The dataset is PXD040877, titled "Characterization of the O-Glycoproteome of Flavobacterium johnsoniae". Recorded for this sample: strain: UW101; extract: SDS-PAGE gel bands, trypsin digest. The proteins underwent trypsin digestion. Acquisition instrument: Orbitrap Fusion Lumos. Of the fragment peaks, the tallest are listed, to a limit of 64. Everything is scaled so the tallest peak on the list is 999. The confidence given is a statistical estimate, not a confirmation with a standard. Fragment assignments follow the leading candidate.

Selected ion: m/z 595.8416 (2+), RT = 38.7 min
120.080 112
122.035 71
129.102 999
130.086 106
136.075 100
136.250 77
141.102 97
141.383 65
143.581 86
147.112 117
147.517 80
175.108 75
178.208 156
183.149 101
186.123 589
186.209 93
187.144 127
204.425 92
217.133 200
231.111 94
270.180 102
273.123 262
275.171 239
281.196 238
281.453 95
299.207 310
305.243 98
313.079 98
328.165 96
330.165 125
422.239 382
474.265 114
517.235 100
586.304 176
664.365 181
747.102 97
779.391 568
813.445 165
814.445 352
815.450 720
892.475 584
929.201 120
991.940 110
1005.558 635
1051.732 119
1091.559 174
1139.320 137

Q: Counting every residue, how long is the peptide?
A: Length: 11 residues.

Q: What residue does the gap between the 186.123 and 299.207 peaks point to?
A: The gap equals 113.084 and corresponds to leucine or isoleucine (L/I), which has a residue mass of 113.084.

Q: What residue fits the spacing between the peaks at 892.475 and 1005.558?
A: Difference 113.083, in line with leucine or isoleucine (L/I) (residue mass 113.084).

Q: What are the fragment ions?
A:
129.102  y1-H2O
1005.558  y9
186.123  b2
892.475  y8
779.391  y7
422.239  y4
299.207  b3
275.171  y3
281.196  b3-H2O
664.365  y6
147.112  y1
120.080  Imm-F
130.086  y1-NH3

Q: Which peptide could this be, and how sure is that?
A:
#1 GKLIDEIFGAK (confidence 99%)

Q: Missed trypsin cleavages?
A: 1, after K2.

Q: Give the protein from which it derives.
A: Lysine--tRNA ligase (lysS, A5FIL3), residues 361 to 371.

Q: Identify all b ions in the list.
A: b2 and b3.